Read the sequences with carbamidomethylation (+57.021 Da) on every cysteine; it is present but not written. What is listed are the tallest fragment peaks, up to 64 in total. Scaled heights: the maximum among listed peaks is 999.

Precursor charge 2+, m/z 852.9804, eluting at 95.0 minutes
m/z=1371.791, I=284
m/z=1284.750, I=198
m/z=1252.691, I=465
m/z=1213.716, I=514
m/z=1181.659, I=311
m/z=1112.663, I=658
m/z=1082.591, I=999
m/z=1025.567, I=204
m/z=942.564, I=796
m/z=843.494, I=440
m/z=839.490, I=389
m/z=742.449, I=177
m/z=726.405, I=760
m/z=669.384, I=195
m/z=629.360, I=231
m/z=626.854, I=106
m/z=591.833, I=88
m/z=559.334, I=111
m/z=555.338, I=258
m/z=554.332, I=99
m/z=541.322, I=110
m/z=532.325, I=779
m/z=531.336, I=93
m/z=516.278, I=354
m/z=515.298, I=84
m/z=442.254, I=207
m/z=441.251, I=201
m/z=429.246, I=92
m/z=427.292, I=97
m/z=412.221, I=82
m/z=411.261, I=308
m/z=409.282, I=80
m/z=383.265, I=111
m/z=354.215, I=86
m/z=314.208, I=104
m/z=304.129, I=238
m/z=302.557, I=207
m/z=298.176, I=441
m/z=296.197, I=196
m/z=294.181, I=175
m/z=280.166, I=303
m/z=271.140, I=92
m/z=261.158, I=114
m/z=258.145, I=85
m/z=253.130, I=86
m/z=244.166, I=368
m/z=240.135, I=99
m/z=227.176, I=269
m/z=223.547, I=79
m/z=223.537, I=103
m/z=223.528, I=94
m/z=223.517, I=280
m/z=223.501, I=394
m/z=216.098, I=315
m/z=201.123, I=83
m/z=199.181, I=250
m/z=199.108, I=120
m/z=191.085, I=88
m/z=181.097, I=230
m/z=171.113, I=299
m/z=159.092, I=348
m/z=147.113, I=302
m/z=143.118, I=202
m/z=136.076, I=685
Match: VAYSATGIVTLLSGQPK
Confidence: 0.99
Molecular formula: C77H129N19O24; Precursor error: +0.3 ppm; Share of listed intensity explained: 38%; Cleavages seen: 13 of 16; Neutral mass: 1703.946 Da; Order taken from the database: V1-A2, G7-I8, G14-Q15
Annotated peaks: 147.11 y1, 244.17 y2, 429.25 y4, 516.28 y5, 629.36 y6, 742.45 y7, 843.49 y8, 942.56 y9, 1112.66 y11, 1213.72 y12, 1284.75 y13, 1371.79 y14, 171.11 b2, 354.22 y3-H2O, 412.22 y4-NH3, 143.12 a2, 240.14 int. LSG-H2O, 258.15 int. LSG, 296.20 int. IVT-H2O, 314.21 int. IVT, 427.29 int. IVTL, 136.08 Imm-Y

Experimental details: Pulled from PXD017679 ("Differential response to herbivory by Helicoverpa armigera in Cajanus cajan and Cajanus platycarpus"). Origin (species): Cajanus cajan. Sample conditions: material: leaf. Protein cleavage by trypsin. The measurements were made on Q Exactive HF.